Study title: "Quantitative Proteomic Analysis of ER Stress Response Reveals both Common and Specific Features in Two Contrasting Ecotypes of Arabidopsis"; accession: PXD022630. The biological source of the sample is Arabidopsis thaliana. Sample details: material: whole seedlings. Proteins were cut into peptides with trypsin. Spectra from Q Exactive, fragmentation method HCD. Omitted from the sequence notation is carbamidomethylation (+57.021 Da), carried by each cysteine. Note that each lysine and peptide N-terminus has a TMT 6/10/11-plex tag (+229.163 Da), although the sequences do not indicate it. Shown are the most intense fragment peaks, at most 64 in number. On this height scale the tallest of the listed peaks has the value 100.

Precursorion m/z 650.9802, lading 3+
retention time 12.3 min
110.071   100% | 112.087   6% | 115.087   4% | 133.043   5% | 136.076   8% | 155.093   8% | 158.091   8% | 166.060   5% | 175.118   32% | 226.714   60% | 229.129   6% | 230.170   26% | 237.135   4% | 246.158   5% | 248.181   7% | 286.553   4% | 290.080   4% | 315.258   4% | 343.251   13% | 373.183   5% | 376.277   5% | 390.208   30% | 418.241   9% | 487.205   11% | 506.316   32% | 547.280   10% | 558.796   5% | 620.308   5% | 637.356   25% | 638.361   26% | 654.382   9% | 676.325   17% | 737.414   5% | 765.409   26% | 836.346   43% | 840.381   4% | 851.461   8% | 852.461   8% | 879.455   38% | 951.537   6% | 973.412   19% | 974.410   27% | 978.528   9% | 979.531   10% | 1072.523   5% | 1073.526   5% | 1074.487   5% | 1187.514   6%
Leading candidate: LYMQNVHCEETAAR
Posterior probability: 99%
Also possible: none
Elemental formula: C79[13C]4H132N23[15N]O26S2 | Calculated mass: 1949.9291 Da | Mass error: -5.3 ppm | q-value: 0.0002 | Neutral mass: 1949.919 Da | Order not fixed by the main ion series: T11-A12
Annotated peaks:
110.071   100% imm H | 112.087   6% imm R-NH3 | 115.087   4% ? | 133.043   5% imm C(cam) | 136.076   8% imm Y | 155.093   8% ? | 158.091   8% y1-NH3 | 166.060   5% ? | 175.118   32% y1 | 226.714   60% ? | 229.129   6% y2-NH3 | 230.170   26% whole tag | 237.135   4% internal-VH | 246.158   5% y2 | 248.181   7% ? | 286.553   4% ? | 290.080   4% internal-CE | 315.258   4% a1 | 343.251   13% b1 | 373.183   5% ? | 376.277   5% ? | 390.208   30% ? | 418.241   9% y4 | 487.205   11% y8++ | 506.316   32% b2 | 547.280   10% y5 | 558.796   5% ? | 620.308   5% ? | 637.356   25% b3 | 638.361   26% ? | 654.382   9% ? | 676.325   17% y6 | 737.414   5% a4 | 765.409   26% b4 | 836.346   43% y7 | 840.381   4% ? | 851.461   8% a5 | 852.461   8% a5 M+1 | 879.455   38% b5 | 951.537   6% ? | 973.412   19% y8 | 974.410   27% ? | 978.528   9% b6 | 979.531   10% b6 M+1 | 1072.523   5% ? | 1073.526   5% ? | 1074.487   5% ? | 1187.514   6% ?